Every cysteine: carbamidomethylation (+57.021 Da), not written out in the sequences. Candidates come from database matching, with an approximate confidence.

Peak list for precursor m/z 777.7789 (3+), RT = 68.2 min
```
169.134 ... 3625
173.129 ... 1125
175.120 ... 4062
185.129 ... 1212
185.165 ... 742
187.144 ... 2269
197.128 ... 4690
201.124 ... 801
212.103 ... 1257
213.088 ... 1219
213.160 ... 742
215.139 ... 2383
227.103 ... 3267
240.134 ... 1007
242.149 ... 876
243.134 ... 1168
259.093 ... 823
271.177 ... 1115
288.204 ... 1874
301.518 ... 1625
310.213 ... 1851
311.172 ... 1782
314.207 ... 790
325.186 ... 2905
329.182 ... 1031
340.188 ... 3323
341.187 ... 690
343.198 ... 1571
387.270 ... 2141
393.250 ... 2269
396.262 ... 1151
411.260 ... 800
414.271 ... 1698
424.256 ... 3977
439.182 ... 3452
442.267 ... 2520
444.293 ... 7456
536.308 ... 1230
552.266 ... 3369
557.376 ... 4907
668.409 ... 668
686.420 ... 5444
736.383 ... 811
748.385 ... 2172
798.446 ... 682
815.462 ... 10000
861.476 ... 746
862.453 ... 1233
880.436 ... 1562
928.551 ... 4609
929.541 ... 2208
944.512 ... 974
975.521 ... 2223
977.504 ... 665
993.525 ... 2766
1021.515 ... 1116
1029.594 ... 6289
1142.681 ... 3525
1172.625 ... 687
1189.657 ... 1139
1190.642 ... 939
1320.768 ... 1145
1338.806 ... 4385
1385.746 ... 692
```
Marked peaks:
175.12 → y1+ +R
288.20 → y2+ +I
387.27 → y3+ +V
444.29 → y4+ +G
557.38 → y5+ +L
686.42 → y6+ +E
815.46 → y7+ +E
928.55 → y8+ +L
1029.59 → y9+ +T
1142.68 → y10+ +L
1338.81 → y12+ +PV
185.13 → b2+ +LA
242.15 → b3+ +G
343.20 → b4+ +T
442.27 → b5+ +V
880.44 → b9+
993.53 → b10+ +L
1189.66 → b12+ +PV
271.18 → y2-NH3+
668.41 → y6-H2O+
798.45 → y7-NH3+
325.19 → b4-H2O+
424.26 → b5-H2O+
975.52 → b10-H2O+
414.27 → a5+
169.13 → int VP-CO
173.13 → int TV-CO
185.17 → int VL-CO
187.14 → int LT-CO
197.13 → int VP
201.12 → int TV
213.09 → int PD
213.16 → int VL
215.14 → int LT
227.10 → int PE
243.13 → int EL
259.09 → int EE
310.21 → int LPV
314.21 → int VLT
329.18 → int AGTV
340.19 → int PEL
411.26 → int PVLT
439.18 → int PDPE
536.31 → int PELPV
552.27 → int PDPEL
Candidate peptides: {"LAGTVPDPELPVLTLEELGVIR": "confident, 99%"}
Modified residues: none
Molecular formula: C106H179N25O33
Calculated mass: 2330.3097 Da
Explained intensity: 84%
Cleavages seen: 16 of 21
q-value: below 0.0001
Stretches of unproven order: L1-A2, P6-E9, P11-V12

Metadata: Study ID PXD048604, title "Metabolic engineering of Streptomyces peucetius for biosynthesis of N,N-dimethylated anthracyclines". The sample is from Streptomyces peucetius subsp. caesius. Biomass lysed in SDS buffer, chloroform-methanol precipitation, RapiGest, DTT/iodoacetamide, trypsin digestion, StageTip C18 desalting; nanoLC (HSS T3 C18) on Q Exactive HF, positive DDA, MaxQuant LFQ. Protease used: trypsin. The spectra come from Q Exactive HF, and fragmentation was by HCD.